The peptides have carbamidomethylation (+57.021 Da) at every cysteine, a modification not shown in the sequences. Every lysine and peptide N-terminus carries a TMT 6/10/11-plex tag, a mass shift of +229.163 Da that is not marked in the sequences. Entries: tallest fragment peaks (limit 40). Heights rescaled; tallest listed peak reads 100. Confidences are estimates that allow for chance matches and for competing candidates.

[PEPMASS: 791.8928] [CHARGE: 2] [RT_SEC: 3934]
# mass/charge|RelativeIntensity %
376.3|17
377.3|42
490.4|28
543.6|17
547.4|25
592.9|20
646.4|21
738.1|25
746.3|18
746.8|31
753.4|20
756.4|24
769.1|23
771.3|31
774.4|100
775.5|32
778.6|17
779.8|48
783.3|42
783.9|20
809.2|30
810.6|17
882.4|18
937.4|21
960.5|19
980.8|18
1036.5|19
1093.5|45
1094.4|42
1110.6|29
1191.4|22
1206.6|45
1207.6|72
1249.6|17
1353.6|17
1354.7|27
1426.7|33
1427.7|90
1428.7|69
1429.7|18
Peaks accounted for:
y6 809.2
y7 +Q 937.4
y8 +V 1036.5
y9 +G 1093.5
y10 +L 1206.6
b1 +F 377.3
b2 +L 490.4
b3 +G 547.4
b4 +V 646.4
b5 +Q 774.4
b6 +W 960.5
b5-H2O 756.4
p-H2O²⁺ 783.3
b5+i 775.5
Best hit: FLGVQWCGACR
Conf.: confident, 99%
Alternative assignments: nothing close
Monoisotopic mass: 1581.7747 Da
Organism: Mus musculus
Order taken from the database: C7-R11

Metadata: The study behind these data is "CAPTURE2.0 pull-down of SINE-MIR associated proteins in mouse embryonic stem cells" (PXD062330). Taxonomy: Mus musculus. Experimental condition: strain: embryonic stem cells; material: cells; extract: CAPTURE2.0 biotin pull-down (biotinylated dCas9 with MIR-targeting sgRNAs). The proteins had been digested by trypsin. Acquired on Orbitrap Eclipse with CID. Fragment masses are of low resolution, good to about 0.5 m/z.